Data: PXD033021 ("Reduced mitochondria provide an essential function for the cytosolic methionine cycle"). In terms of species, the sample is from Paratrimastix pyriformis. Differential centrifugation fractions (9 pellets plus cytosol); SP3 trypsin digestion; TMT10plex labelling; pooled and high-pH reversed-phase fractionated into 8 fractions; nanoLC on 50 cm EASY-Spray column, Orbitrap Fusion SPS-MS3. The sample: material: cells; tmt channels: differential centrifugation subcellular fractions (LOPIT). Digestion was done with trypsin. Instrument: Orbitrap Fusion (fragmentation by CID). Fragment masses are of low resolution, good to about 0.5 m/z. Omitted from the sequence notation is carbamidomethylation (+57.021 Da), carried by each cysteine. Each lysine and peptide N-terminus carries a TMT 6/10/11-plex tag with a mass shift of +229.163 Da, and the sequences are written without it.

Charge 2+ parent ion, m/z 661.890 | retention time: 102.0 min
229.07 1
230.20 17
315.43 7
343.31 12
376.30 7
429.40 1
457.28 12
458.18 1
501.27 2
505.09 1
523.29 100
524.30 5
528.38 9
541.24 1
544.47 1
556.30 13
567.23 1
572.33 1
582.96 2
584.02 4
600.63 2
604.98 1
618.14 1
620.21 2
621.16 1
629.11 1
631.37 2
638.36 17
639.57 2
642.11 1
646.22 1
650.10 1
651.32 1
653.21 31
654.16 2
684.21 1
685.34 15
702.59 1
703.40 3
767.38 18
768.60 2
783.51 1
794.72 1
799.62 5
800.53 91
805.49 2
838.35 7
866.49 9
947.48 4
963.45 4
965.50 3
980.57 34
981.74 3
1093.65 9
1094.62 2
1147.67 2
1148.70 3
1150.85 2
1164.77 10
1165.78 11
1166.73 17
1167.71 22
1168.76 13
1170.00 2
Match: INVEDFK (99%)
PTMs: only the fixed ones | Formula: C55[13C]8H101N11[15N]2O17 | Calculated monoisotopic mass: 1321.7647 Da | Share of listed intensity explained: 68% | Backbone bonds with an ion: 6 of 6 | Source protein: NADH:flavin oxidoreductase (PAPYR_9173, A0ABQ8UEL7) | Location: 313-319 | Taxon: Paratrimastix pyriformis | Residues the ladder does not order: none
Fragment ions:
b1+: 343.31
y1+: 376.30
b2+: 457.28
b2+ isotope: 458.18
y2+: 523.29
y2+ isotope: 524.30
a3+: 528.38
b3+: 556.30
y3+: 638.36
precursor-H2O++: 653.21
b4+: 685.34
y4+: 767.38
b5+: 800.53
y5+: 866.49
b6+: 947.48
y6-NH3+: 963.45
y6+: 980.57
y6+ isotope: 981.74